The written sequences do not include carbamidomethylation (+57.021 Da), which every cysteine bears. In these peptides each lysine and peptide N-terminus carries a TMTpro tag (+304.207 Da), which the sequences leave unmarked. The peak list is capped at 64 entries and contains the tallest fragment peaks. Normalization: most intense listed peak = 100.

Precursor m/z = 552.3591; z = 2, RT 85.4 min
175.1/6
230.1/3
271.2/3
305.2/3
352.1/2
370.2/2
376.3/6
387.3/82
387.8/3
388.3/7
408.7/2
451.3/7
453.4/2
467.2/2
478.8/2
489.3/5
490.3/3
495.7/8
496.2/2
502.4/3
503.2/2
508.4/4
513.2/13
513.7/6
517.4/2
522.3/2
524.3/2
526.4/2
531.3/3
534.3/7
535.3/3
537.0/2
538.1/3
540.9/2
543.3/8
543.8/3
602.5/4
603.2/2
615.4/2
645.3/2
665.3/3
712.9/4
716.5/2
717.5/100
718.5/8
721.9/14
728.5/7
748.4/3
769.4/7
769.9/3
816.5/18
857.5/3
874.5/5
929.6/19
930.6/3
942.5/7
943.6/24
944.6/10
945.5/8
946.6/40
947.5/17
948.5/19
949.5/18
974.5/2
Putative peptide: ALLDVLR (0.65); AILDVLR (0.30)
Leucine and isoleucine cannot be told apart here.
Precursor neutral mass: 1102.704 Da
Assigned peaks, assuming the first:
175.1/6 "y1+"
230.1/3 "none"
271.2/3 "y2-NH3+"
305.2/3 "none"
352.1/2 "none"
370.2/2 "none"
376.3/6 "b1+"
387.3/82 "y3+"
387.8/3 "none"
388.3/7 "none"
408.7/2 "none"
451.3/7 "none"
453.4/2 "none"
467.2/2 "none"
478.8/2 "none"
489.3/5 "b2+"
490.3/3 "none"
495.7/8 "none"
496.2/2 "none"
502.4/3 "y4+"
503.2/2 "none"
508.4/4 "none"
513.2/13 "none"
513.7/6 "none"
517.4/2 "none"
522.3/2 "none"
524.3/2 "none"
526.4/2 "none"
531.3/3 "none"
534.3/7 "none"
535.3/3 "none"
537.0/2 "none"
538.1/3 "none"
540.9/2 "none"
543.3/8 "p-H2O++"
543.8/3 "none"
602.5/4 "b3+"
603.2/2 "none"
615.4/2 "y5+"
645.3/2 "none"
665.3/3 "none"
712.9/4 "none"
716.5/2 "none"
717.5/100 "b4+"
718.5/8 "b4+ M+1"
721.9/14 "none"
728.5/7 "y6+"
748.4/3 "none"
769.4/7 "none"
769.9/3 "none"
816.5/18 "b5+"
857.5/3 "none"
874.5/5 "none"
929.6/19 "b6+"
930.6/3 "b6+ M+1"
942.5/7 "none"
943.6/24 "none"
944.6/10 "none"
945.5/8 "none"
946.6/40 "none"
947.5/17 "none"
948.5/19 "none"
949.5/18 "none"
974.5/2 "none"

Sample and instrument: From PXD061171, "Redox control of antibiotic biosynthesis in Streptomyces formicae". In terms of species, the sample is from Streptomyces formicae. The peptides result from digestion with trypsin. Instrument = Orbitrap Eclipse; fragmentation = CID. Fragments were measured at unit resolution, so match them within 0.5 m/z.